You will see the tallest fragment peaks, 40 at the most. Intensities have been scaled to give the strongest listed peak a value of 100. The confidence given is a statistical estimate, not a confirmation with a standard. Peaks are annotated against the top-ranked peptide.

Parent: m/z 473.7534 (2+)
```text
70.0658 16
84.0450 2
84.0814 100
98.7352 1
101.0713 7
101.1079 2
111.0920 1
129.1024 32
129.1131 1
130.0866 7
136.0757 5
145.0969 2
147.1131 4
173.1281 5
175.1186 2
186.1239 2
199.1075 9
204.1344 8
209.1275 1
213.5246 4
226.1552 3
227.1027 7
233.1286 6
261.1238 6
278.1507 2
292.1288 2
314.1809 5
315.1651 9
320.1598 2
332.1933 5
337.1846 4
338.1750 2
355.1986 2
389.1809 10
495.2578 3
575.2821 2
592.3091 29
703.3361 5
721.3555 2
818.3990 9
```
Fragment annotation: y1 +K = 147.1131 | y2 +G = 204.1344 | y3 +Q = 332.1933 | y4 +Y = 495.2578 | y5 +P = 592.3091 | y6 +E = 721.3555 | y7 +P = 818.3990 | b2 +KP = 226.1552 | b3 +E = 355.1986 | y1-H2O = 129.1024 | y1-NH3 = 130.0866 | y2-H2O = 186.1239 | y3-H2O = 314.1809 | y3-NH3 = 315.1651 | y5-NH3 = 575.2821 | y6-H2O = 703.3361 | b2-NH3 = 209.1275 | b3-H2O = 337.1846 | b3-NH3 = 338.1750 | a1 = 101.1079 | PYQ internal = 389.1809 | P immonium = 70.0658 | E-H2O immonium = 84.0450 | K-NH3 immonium = 84.0814 | Q immonium = 101.0713 | Y immonium = 136.0757
Best match: KPEPYQGK
Estimated probability: 0.99
Formula: C43H67N11O13; Precursor mass error: +0.3 ppm; Explained intensity: 84%; Backbone bonds with an ion: 7 of 7; Observed mass: 945.492 Da

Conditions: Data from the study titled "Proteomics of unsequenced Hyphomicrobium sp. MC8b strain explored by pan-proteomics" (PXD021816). Sample source (organism): Hyphomicrobium sp. MC8b. Recorded for this sample: strain: MC8b; material: cells; medium: mineral minimal medium; time: exponential phase; genome: PRJEB40967. The protease used was trypsin. Data were collected on Q Exactive HF.